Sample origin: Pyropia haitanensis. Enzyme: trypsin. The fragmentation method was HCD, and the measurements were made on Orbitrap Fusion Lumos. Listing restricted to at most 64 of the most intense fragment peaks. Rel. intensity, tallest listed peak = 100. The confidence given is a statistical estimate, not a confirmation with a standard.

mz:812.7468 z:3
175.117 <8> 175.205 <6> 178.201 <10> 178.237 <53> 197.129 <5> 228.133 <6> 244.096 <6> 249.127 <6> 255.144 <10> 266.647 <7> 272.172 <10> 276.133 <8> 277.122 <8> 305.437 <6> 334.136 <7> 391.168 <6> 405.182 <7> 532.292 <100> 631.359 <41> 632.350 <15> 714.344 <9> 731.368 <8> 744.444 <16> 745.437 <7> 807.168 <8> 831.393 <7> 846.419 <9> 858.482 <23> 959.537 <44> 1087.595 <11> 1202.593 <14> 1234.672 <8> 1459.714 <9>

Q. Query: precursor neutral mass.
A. 2435.219 Da [(m/z − 1.00728) × 3].

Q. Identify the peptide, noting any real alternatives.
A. FEGALNVDINEFQTNLVPYPR [99%]

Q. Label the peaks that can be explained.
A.
ion	m/z
y4	532.292
y8	959.537
y5	631.359
y7	858.482
y6	744.444
b11	1202.593
y9	1087.595
y2	272.172
y2-NH3	255.144
b8	846.419
b13-H2O	1459.714
b7-NH3	714.344
b7	731.368
y10	1234.672
b2	277.122
y1	175.117
b3	334.136
y4²⁺	266.647
b4	405.182
internal-NE	244.096
a2	249.127
internal-VP	197.129

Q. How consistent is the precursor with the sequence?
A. The mass error is +2.6 ppm, as the calculated m/z is 812.7447.